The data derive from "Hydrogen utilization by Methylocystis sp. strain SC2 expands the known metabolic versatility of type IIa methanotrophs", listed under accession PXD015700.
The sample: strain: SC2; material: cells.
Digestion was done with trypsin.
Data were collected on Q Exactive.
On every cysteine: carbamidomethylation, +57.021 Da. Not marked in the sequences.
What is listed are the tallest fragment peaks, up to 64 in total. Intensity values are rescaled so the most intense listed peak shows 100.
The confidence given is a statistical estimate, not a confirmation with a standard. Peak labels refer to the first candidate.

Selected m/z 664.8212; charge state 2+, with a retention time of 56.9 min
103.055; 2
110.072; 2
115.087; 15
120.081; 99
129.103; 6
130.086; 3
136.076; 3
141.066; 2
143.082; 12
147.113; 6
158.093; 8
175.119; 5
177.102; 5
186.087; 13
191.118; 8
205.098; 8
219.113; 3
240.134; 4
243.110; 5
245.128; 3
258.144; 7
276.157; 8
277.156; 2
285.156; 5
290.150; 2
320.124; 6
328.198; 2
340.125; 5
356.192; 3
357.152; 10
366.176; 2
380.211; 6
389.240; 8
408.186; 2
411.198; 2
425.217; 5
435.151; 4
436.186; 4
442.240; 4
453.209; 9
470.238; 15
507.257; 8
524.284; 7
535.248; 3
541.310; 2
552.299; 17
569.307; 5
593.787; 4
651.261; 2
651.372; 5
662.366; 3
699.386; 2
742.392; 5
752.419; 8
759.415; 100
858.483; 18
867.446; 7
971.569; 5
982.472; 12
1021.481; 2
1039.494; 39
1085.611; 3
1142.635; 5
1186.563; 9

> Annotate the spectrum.
y1 147.113
y2 276.157
y3 389.240
y4 552.299
y5 651.372
y6 752.419
y7 867.446
y8 982.472
y9 1039.494
y10 1186.563
y10++ 593.787
b2 143.082
b3 290.150
y1-H2O 129.103
y1-NH3 130.086
y2-H2O 258.144
y7-H2O++ 425.217
y9-H2O 1021.481
a2 115.087
internal FG-CO 177.102
internal AF-CO 191.118
internal FG 205.098
internal AF 219.113
internal YI 277.156
internal FGD 320.124
internal FGDD 435.151
Imm-F 120.081
Imm-Y 136.076

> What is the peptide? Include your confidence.
AAFGDDTVYIEK
Chance of being right: 0.99
Close rivals: n/a
Probable second peptide in the scan: NAGNLVPPYGAVR [z=2] - y1 175.119, b2 186.087, b3 243.110, b4 357.152, b5 470.238, b6 569.307, y6 662.366, y7 759.415, y8 858.483, y9 971.569, y10 1085.611, y11 1142.635